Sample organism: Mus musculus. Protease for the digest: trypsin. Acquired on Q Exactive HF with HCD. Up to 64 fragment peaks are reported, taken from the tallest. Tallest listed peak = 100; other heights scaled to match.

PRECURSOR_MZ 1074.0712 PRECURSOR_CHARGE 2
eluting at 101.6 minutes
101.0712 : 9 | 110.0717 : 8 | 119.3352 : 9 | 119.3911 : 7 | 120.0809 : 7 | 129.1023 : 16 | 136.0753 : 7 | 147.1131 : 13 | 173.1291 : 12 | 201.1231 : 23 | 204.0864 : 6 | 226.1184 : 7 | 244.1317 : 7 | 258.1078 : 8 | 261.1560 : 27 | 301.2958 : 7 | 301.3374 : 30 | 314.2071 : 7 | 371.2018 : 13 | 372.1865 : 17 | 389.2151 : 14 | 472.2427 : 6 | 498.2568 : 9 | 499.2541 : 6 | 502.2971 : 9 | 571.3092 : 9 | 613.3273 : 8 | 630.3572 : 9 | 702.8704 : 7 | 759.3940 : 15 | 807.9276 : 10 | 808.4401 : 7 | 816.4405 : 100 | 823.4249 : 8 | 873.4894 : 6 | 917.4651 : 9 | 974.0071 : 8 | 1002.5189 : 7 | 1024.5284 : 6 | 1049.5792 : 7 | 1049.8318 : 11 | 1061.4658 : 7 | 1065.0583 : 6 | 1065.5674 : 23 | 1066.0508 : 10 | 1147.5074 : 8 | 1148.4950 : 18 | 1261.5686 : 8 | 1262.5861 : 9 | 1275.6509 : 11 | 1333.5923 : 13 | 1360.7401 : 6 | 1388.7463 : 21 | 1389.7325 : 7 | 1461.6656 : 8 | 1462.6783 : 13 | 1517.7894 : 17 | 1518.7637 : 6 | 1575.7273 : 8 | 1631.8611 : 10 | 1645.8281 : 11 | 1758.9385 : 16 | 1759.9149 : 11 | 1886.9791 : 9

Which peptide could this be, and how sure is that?
#1 SLLSDPTYRELIEQLQNK (confidence 99%)

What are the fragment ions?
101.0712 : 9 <imm Q> | 110.0717 : 8 <?> | 119.3352 : 9 <?> | 119.3911 : 7 <?> | 120.0809 : 7 <?> | 129.1023 : 16 <y(1)-H2O> | 136.0753 : 7 <imm Y> | 147.1131 : 13 <y(1)> | 173.1291 : 12 <a(2)> | 201.1231 : 23 <b(2)> | 204.0864 : 6 <?> | 226.1184 : 7 <?> | 244.1317 : 7 <y(2)-NH3> | 258.1078 : 8 <internal-EQ> | 261.1560 : 27 <y(2)> | 301.2958 : 7 <?> | 301.3374 : 30 <?> | 314.2071 : 7 <b(3)> | 371.2018 : 13 <y(3)-H2O> | 372.1865 : 17 <y(3)-NH3> | 389.2151 : 14 <y(3)> | 472.2427 : 6 <?> | 498.2568 : 9 <b(5)-H2O> | 499.2541 : 6 <internal-EQLQ> | 502.2971 : 9 <y(4)> | 571.3092 : 9 <?> | 613.3273 : 8 <b(6)> | 630.3572 : 9 <y(5)> | 702.8704 : 7 <?> | 759.3940 : 15 <y(6)> | 807.9276 : 10 <y(13)-NH3^2+> | 808.4401 : 7 <?> | 816.4405 : 100 <y(13)^2+> | 823.4249 : 8 <b(14)^2+> | 873.4894 : 6 <?> | 917.4651 : 9 <y(15)^2+> | 974.0071 : 8 <y(16)^2+> | 1002.5189 : 7 <?> | 1024.5284 : 6 <?> | 1049.5792 : 7 <?> | 1049.8318 : 11 <?> | 1061.4658 : 7 <?> | 1065.0583 : 6 <parent-H2O^2+> | 1065.5674 : 23 <parent-NH3^2+> | 1066.0508 : 10 <?> | 1147.5074 : 8 <?> | 1148.4950 : 18 <?> | 1261.5686 : 8 <?> | 1262.5861 : 9 <?> | 1275.6509 : 11 <b(11)> | 1333.5923 : 13 <?> | 1360.7401 : 6 <a(12)> | 1388.7463 : 21 <b(12)> | 1389.7325 : 7 <?> | 1461.6656 : 8 <?> | 1462.6783 : 13 <?> | 1517.7894 : 17 <b(13)> | 1518.7637 : 6 <?> | 1575.7273 : 8 <?> | 1631.8611 : 10 <y(13)> | 1645.8281 : 11 <b(14)> | 1758.9385 : 16 <b(15)> | 1759.9149 : 11 <?> | 1886.9791 : 9 <b(16)>